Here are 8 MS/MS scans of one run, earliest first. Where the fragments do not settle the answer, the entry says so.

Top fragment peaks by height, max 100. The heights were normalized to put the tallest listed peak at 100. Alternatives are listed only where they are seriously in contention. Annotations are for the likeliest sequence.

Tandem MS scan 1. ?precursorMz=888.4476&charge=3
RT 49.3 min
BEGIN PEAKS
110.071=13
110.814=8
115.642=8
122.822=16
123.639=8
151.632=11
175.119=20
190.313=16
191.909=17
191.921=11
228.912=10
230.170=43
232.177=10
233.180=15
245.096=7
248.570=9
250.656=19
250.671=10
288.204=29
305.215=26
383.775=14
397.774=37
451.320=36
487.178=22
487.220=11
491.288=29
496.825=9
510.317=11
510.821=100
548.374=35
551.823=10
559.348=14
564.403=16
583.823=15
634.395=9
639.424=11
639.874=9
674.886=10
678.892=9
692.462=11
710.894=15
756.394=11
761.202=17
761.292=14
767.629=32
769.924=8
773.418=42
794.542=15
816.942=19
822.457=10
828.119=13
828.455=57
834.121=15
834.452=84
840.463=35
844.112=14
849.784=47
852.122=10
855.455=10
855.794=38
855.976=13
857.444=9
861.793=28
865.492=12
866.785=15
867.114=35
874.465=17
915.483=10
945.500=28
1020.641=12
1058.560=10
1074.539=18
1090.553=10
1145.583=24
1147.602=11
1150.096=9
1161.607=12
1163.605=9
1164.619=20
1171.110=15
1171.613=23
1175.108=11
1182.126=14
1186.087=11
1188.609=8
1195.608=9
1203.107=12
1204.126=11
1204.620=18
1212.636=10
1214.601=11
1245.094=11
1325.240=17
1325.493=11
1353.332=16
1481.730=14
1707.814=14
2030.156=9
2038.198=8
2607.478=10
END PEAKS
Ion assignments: y(1) +R at 175.12, y(2) +I at 288.20, y(7) at 773.42, y(8) +T at 874.47, y(9) +A at 945.50, y(10) +E at 1074.54, y(11) +A at 1145.58, b(2) +[TMTpro]-GK[TMTpro] at 794.54, b(2)^2 at 397.77, b(4) +PE at 1020.64, b(4)^2 at 510.82, b(5)^2 +P at 559.35, y(7)-17 at 756.39, y(8)-17 at 857.44, y(12)-98 at 1214.60, b(8)-98^2 at 710.89, precursor-98^3 at 855.79, precursor-64^3 at 867.11, whole tag at 305.22
First choice: [TMTpro]-GK[TMTpro]PEPM[Oxidation]SS[Phospho]AEATPTASEIR, probability 0.85; else [TMTpro]-GK[TMTpro]PEPM[Oxidation]S[Phospho]SAEATPTASEIR, probability 0.15

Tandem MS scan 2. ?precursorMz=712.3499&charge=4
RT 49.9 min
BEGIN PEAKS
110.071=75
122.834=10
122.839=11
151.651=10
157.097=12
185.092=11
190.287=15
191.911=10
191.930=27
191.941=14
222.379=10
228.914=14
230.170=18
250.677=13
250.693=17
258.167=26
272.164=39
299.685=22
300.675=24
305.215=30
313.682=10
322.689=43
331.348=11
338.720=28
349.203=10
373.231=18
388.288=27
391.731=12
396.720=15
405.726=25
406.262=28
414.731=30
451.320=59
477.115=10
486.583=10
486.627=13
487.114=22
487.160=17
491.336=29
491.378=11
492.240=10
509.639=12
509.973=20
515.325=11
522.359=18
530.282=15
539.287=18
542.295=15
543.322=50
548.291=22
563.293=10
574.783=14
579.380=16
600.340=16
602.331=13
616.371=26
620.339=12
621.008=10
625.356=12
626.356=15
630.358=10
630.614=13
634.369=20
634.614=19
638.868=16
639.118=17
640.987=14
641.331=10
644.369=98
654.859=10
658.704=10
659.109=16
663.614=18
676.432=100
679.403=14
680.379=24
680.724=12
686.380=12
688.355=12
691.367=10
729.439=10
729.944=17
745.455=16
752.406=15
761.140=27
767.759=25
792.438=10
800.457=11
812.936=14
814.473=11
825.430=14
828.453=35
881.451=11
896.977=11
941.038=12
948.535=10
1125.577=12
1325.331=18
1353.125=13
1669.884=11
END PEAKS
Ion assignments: y(1) +K[TMTpro] at 451.32, y(2) +Q at 579.38, y(3) +P at 676.43, y(3)^2 at 338.72, b(1) +[TMTpro]-T at 406.26, b(2) +H at 543.32, b(2)^2 at 272.16, b(3) +T at 644.37, b(3)^2 at 322.69, b(5) +PS at 828.45, b(5)^2 at 414.73, y(4)-98 at 745.46, y(4)-98^2 at 373.23, b(3)-18 at 626.36, b(3)-18^2 at 313.68, b(5)-18^2 at 405.73, b(8)-98^2 at 548.29, a(2) at 515.33, a(3) at 616.37, a(5) at 800.46, immonium H at 110.07, whole tag at 305.22
First choice: [TMTpro]-THTPSPTS[Phospho]PK[TMTpro]S[Phospho]NS[Phospho]PQK[TMTpro], probability 0.65; else [TMTpro]-THTPSPT[Phospho]SPK[TMTpro]S[Phospho]NS[Phospho]PQK[TMTpro], probability 0.10; else anything else, probability 0.25

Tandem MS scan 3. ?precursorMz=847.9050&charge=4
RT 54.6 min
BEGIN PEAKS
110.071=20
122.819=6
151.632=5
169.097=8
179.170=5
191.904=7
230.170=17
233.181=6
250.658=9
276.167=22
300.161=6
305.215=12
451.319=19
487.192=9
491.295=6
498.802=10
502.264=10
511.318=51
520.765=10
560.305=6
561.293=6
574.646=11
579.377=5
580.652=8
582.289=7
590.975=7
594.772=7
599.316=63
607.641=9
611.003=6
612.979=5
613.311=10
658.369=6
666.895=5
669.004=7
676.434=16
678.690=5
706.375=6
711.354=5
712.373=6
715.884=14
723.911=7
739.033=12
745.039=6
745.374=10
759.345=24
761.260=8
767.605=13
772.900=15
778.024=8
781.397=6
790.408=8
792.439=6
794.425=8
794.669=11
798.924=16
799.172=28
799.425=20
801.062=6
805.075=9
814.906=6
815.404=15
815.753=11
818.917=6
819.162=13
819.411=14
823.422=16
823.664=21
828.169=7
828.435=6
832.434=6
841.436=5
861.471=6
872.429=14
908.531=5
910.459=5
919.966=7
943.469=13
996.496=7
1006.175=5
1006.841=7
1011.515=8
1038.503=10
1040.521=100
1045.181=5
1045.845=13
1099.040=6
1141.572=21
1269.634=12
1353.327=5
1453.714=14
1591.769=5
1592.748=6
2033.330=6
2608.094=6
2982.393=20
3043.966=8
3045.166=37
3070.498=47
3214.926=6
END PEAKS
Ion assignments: y(2) +TR at 276.17, y(4) +PE at 502.26, y(5) +P at 599.32, y(5)^2 at 300.16, y(6) +C[Carbamidomethyl] at 759.35, y(7) +L at 872.43, y(8) +A at 943.47, y(9) +P at 1040.52, y(9)^2 at 520.77, y(10) +T at 1141.57, y(11) +Q at 1269.63, y(13) +PS at 1453.71, b(4)^2 at 560.31, b(6)^2 +PV at 658.37, b(7)^2 +N[Deamidated] at 715.88, b(8)^2 +N at 772.90, b(9)^2 +H at 841.44, b(9)^3 at 561.29, y(5)-17 at 582.29, b(4)-98^2 at 511.32, b(7)-98^2 at 666.90, b(8)-98^2 at 723.91, b(9)-98^2 at 792.44, b(9)-18^2 at 832.43, b(13)-98^2 at 1011.52, precursor-98^4 at 823.42, PA internal at 169.10, immonium H at 110.07, whole tag at 305.22
First choice: [TMTpro]-QK[TMTpro]S[Phospho]SPVN[Deamidated]NHS[Phospho]SPSQTPALC[Carbamidomethyl]PPETR, probability 0.90

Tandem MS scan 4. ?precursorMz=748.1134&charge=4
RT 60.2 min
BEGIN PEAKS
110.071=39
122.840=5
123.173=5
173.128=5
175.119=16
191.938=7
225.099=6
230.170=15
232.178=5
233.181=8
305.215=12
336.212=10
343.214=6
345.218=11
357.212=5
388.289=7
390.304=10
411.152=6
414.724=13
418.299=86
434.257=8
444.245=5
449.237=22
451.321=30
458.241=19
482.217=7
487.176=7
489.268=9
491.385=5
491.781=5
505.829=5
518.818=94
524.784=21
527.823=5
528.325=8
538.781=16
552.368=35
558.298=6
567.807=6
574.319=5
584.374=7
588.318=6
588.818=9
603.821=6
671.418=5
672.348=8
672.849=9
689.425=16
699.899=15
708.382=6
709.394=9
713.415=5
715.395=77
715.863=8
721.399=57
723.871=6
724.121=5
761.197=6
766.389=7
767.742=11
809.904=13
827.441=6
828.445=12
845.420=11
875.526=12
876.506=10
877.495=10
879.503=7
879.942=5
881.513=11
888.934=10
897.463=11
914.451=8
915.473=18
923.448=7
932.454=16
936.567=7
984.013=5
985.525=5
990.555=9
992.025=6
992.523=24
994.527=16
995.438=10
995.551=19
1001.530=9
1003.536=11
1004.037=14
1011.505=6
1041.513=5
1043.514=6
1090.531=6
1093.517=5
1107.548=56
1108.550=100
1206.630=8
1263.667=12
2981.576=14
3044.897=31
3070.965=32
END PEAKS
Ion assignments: y(1) +K[TMTpro] at 451.32, y(2) +T at 552.37, y(3) +H at 689.43, y(3)^2 at 345.22, y(5) +SV at 875.53, y(6) +N[Deamidated] at 990.56, y(8) +SE at 1206.63, y(8)^2 at 603.82, y(9)^2 +H at 672.35, y(10)^2 +S at 715.86, y(11)^2 +T at 766.39, y(12)^2 +S at 809.90, y(13)^2 +A at 845.42, y(14)^2 +S at 888.93, y(15)^2 +S at 932.45, b(1) +[TMTpro]-L at 418.30, y(3)-18 at 671.42, y(3)-18^2 at 336.21, y(15)-18^2 at 923.45, b(3)-18 at 584.37, b(4)-18 at 713.42, b(5)-18 at 828.45, b(6)-98 at 915.47, b(6)-18 at 995.44, a(1) at 390.30, immonium H at 110.07, whole tag at 305.22, y(9)^2+i at 672.85
First choice: [TMTpro]-LPSEDS[Phospho]LSSASTSHSEN[Deamidated]SVHTK[TMTpro], probability 0.90

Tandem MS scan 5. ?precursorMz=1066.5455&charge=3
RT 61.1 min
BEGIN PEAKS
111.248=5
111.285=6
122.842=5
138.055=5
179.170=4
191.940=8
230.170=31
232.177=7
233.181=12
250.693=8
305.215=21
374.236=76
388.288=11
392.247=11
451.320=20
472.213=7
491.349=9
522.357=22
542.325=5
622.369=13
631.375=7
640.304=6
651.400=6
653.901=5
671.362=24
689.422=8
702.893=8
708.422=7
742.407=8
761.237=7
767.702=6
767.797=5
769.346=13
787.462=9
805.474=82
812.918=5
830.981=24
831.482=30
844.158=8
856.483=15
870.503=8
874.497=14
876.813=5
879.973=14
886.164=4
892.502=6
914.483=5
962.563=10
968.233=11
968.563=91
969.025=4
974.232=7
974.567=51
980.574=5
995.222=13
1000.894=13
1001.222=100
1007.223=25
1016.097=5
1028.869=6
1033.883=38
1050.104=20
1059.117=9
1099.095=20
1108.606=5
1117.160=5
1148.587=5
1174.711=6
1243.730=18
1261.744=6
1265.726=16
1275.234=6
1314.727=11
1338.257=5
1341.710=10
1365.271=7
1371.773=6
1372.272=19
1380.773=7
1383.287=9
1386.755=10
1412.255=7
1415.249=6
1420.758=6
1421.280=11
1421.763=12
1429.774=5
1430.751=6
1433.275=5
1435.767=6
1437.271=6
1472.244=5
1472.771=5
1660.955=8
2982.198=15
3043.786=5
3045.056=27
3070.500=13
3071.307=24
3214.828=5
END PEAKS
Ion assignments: y(1) +K[TMTpro] at 451.32, y(2) +A at 522.36, y(3) +E at 651.40, y(4) +G at 708.42, y(5) +P at 805.47, y(7)^2 +K[TMTpro]S[Phospho] at 702.89, y(11)^2 at 879.97, b(1) +[TMTpro]-S[Phospho] at 472.21, b(3) +PA at 640.30, b(4) +E at 769.35, y(5)-18 at 787.46, y(6)-98 at 874.50, y(7)-18 at 1386.76, y(7)-98^2 at 653.90, y(8)-98^2 at 689.42, y(11)-98 at 1660.96, y(11)-98^2 at 830.98, y(12)-98^2 at 914.48, y(17)-98^2 at 1314.73, b(3)-98 at 542.33, b(5)-98 at 742.41, b(6)-98 at 1174.71, b(7)-98 at 1341.71, b(10)-98^2 at 812.92, precursor-98^3 at 1033.88, whole tag at 305.22, y(11)-98^2+i at 831.48
First choice: [TMTpro]-S[Phospho]PAEAK[TMTpro]S[Phospho]PGEAK[TMTpro]S[Phospho]PGEAK[TMTpro], probability 0.99

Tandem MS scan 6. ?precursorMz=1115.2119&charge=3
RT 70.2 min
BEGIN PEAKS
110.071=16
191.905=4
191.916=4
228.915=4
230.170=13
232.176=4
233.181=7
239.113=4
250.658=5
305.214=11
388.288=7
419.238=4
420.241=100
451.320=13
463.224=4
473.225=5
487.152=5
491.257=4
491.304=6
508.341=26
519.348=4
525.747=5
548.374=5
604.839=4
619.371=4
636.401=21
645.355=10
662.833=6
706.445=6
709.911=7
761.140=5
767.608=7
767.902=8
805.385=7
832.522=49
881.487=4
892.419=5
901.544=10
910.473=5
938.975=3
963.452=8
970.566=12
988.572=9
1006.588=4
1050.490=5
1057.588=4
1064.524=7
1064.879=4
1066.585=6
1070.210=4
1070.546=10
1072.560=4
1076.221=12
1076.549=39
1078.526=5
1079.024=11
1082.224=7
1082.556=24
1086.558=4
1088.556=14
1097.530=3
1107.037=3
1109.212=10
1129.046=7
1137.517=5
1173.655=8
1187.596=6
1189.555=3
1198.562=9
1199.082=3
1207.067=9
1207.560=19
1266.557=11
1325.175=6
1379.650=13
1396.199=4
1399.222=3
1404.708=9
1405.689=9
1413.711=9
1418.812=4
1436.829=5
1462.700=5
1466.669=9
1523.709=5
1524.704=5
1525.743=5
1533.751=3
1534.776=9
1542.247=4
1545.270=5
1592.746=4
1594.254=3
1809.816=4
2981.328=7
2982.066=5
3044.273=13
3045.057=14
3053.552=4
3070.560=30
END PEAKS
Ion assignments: y(1) +K[TMTpro] at 451.32, y(2) +G at 508.34, y(3) +Q at 636.40, y(5) +PV at 832.52, y(7) +SS[Phospho] at 1086.56, y(8) +T at 1187.60, y(9)^2 +H at 662.83, y(11) +PL at 1534.78, y(11)^2 at 767.90, y(14)^2 +PST at 910.47, y(15)^2 +G at 938.98, b(1) +[TMTpro]-D at 420.24, b(3) +PQ at 645.36, b(4) +C[Carbamidomethyl] at 805.39, b(5) +S at 892.42, b(6) +A at 963.45, b(7) +S at 1050.49, b(8) +S at 1137.52, b(9) +E at 1266.56, b(10) +L at 1379.65, b(11) +S at 1466.67, b(12) +G at 1523.71, b(18)^2 at 1078.53, b(19)^2 +T at 1129.05, y(3)-17 at 619.37, y(6)-98 at 901.54, y(6)-18^2 at 491.26, y(7)-98 at 988.57, y(11)-98 at 1436.83, b(21)-98^2 at 1207.07, precursor-98^3 at 1082.22, precursor-17^3 at 1109.21, HT internal at 239.11, immonium H at 110.07, whole tag at 305.21, b(18)^2+i at 1079.02, precursor-98^3+i at 1082.56, b(21)-98^2+i at 1207.56, b(12)+i at 1524.70
First choice: [TMTpro]-DPQC[Carbamidomethyl]SASSELSGPSTPLHTSS[Phospho]PVQGK[TMTpro] with an M+1 precursor, probability 0.95

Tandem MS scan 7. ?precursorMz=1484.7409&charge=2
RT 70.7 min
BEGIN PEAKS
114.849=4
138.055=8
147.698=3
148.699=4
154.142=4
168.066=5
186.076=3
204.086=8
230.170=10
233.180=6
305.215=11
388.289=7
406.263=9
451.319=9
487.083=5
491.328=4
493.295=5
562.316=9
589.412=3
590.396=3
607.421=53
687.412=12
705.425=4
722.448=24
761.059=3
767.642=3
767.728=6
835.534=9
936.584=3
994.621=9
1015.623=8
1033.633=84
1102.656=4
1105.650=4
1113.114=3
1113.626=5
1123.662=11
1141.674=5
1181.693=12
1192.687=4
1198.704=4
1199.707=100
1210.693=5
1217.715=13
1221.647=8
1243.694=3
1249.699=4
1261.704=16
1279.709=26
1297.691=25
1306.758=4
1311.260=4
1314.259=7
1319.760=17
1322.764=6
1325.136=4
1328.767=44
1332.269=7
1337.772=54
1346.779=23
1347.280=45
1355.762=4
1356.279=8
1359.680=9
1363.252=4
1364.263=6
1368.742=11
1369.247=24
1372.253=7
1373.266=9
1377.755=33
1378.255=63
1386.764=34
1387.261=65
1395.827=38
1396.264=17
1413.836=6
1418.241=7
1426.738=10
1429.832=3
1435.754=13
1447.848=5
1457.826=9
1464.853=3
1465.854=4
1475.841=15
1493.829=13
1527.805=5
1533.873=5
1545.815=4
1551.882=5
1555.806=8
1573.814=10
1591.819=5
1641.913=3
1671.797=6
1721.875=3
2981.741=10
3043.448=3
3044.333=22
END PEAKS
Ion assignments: y(1) +K[TMTpro] at 451.32, y(2) +R at 607.42, y(3) +D at 722.45, y(4) +L at 835.53, y(5) +T at 936.58, y(6) +P at 1033.63, y(8) +PS[Phospho] at 1297.69, y(10) +PV at 1493.83, b(1) +[TMTpro]-T at 406.26, b(2) +S at 493.30, b(5) +S[Phospho]K[TMTpro]E at 1221.65, b(9) at 1671.80, y(2)-18 at 589.41, y(2)-17 at 590.40, y(3)-17 at 705.43, y(6)-18 at 1015.62, y(7)-98 at 1102.66, y(8)-98 at 1199.71, y(10)-98 at 1395.83, b(3)-98 at 562.32, b(4)-98 at 994.62, b(5)-98 at 1123.66, b(6)-98 at 1210.69, b(9)-98 at 1573.81, precursor-98^2 at 1435.75, whole tag at 305.22
First choice: [TMTpro]-TSS[Phospho]K[TMTpro]ESS[Phospho]PVPS[Phospho]PTLDRK[TMTpro], probability 0.55; else [TMTpro]-TSSK[TMTpro]ES[Phospho]S[Phospho]PVPS[Phospho]PTLDRK[TMTpro], probability 0.40

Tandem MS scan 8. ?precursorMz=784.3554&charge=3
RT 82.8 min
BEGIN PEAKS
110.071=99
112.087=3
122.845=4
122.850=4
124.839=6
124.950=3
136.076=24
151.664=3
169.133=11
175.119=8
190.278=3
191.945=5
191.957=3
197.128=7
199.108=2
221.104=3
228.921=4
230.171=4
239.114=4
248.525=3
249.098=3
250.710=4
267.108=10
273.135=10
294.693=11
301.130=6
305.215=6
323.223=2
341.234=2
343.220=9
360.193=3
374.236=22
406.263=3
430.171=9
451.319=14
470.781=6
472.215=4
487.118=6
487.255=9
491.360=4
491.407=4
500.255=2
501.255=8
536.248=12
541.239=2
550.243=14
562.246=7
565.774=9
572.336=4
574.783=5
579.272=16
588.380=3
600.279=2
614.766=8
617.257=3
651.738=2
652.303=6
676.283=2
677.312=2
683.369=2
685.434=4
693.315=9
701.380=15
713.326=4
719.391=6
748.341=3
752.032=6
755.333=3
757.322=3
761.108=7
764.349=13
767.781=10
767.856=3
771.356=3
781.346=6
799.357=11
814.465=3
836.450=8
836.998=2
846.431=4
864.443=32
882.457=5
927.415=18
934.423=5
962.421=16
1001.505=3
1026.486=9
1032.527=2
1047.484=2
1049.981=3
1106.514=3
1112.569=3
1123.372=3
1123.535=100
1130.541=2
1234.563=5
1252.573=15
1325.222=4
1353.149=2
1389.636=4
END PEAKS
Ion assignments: y(1) +R at 175.12, y(4) +PFC[Carbamidomethyl] at 579.27, y(5) +N at 693.32, y(6) +A at 764.35, y(7) +Y at 927.42, y(8) +V at 1026.49, y(9) +P at 1123.54, y(10) +E at 1252.57, y(11) +H at 1389.64, b(1) +[TMTpro]-S[Phospho] at 472.22, b(4) +PTE at 799.36, b(5) +Y at 962.42, b(6)^2 +H at 550.24, b(7)^2 +E at 614.77, y(4)-17 at 562.25, y(5)-17 at 676.28, y(9)-17 at 1106.51, y(10)-18 at 1234.56, y(12)-18^2 at 767.86, b(3)-98 at 572.34, b(3)-18 at 652.30, b(4)-98 at 701.38, b(4)-18 at 781.35, b(5)-98 at 864.44, b(6)-98 at 1001.51, b(6)-98^2 at 501.26, b(6)-18^2 at 541.24, b(7)-98 at 1130.54, b(7)-98^2 at 565.77, a(5) at 934.42, PV-28 internal at 169.13, PV internal at 197.13, PT internal at 199.11, HE-28 internal at 239.11, HE-18 internal at 249.10, HE internal at 267.11, YH-28 internal at 273.14, YH internal at 301.13, PVY internal at 360.19, EYH internal at 430.17, PTEYHE internal at 757.32, immonium H at 110.07, immonium R-17 at 112.09, immonium Y at 136.08, whole tag at 305.22
First choice: [TMTpro]-S[Phospho]PTEYHEPVYANPFC[Carbamidomethyl]R, probability 0.99

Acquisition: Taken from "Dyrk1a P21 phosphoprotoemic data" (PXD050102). This one is from Mus musculus. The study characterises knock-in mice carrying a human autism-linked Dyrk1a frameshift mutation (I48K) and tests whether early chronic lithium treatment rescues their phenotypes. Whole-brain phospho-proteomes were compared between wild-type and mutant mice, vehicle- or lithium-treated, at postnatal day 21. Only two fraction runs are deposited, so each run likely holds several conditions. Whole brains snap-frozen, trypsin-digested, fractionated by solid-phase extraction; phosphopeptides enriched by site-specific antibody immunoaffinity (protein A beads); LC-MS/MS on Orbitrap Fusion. Proteolysis: trypsin. Recorded with HCD fragmentation (instrument: Orbitrap Fusion).